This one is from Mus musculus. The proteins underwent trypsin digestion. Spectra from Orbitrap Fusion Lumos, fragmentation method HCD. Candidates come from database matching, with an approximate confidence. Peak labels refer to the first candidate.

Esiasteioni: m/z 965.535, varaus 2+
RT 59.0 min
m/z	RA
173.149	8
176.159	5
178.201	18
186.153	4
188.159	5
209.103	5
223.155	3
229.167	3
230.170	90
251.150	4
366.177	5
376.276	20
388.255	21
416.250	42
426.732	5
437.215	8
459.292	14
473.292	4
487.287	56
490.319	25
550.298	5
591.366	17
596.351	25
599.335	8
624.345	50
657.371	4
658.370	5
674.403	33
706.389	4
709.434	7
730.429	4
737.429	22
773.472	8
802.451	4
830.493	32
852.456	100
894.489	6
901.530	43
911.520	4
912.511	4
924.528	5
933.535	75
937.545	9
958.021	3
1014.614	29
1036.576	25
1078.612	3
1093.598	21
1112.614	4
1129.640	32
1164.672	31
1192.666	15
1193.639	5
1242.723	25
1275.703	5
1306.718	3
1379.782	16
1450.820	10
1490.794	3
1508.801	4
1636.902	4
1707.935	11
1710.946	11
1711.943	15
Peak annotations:
376.28 y1
490.32 y2
591.37 y3
894.49 y6
1078.61 y8
1193.64 y9
1306.72 y10
416.25 b1
487.29 b2
624.35 b3
737.43 b4
852.46 b5
1036.58 b7
1093.60 b8
1192.67 b9
473.29 y2-17
674.40 y4-64
773.47 y5-64
830.49 y6-64
901.53 y7-64
1014.61 y8-64
1129.64 y9-64
1242.72 y10-64
1379.78 y11-64
1450.82 y12-64
1275.70 b10-64
1490.79 b12-64
388.26 a1
459.29 a2
596.35 a3
709.43 a4
1164.67 a9
933.54 prec-64(2+)
209.10 int(AH)
223.16 int(HL-28)
251.15 int(HL)
366.18 int(HLD)
437.22 int(AHLD)
230.17 intact tag
Match: [+229.1629]-WAHLDIAGVM[+15.9949]TNK[+229.1629]
Posterior probability: 99%
Formula: C81[13C]8H142N20[15N]2O23S
Share of listed intensity explained: 86%
Cleavages seen: 11 of 12
Precursor neutral mass: 1929.055 Da